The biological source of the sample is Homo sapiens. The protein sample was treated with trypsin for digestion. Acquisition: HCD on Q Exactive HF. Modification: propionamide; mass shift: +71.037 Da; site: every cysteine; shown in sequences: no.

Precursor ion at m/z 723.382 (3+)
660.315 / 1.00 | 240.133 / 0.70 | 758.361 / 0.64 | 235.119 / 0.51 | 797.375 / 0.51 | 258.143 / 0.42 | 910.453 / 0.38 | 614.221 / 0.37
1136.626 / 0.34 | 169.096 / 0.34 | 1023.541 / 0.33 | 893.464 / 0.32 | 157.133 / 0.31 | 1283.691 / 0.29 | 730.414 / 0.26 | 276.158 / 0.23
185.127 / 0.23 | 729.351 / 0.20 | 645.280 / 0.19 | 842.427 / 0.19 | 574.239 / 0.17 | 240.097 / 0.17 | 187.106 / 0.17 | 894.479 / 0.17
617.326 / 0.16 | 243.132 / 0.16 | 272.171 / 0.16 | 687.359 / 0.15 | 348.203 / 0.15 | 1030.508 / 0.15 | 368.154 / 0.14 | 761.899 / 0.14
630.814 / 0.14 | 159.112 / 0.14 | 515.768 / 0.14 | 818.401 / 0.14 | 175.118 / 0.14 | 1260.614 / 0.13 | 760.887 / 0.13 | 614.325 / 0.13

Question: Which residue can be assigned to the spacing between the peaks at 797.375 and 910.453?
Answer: Observed 113.078, residue mass 113.084, matched to leucine or isoleucine (L/I).

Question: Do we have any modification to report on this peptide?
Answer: The answer is no.

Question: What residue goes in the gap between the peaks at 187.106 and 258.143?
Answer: Gap 71.037: alanine (A), residue mass 71.037.

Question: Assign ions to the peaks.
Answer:
660.315	y6
240.133	b3-H2O
235.119	internal HP
797.375	y7
258.143	b3
910.453	y8
1136.626	y10
169.096	b2-H2O
1023.541	y9
157.133	internal AL-CO
1283.691	y11
185.127	internal AL
187.106	b2
243.132	internal LE
348.203	internal IHP
761.899	y13-NH3++
159.112	a2

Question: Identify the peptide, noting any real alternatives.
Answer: VSALEEQQFLIIHPTADEK (secure, 99%)

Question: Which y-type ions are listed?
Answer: y6, y7, y8, y9, y10 and y11.

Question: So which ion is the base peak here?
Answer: The signal at m/z 660.315 corresponds to y6, namely the last 6 residues (PTADEK), charge 1+.

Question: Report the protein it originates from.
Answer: A-type potassium channel modulatory protein DPP6 (DPP6, P42658), residues 776 to 794.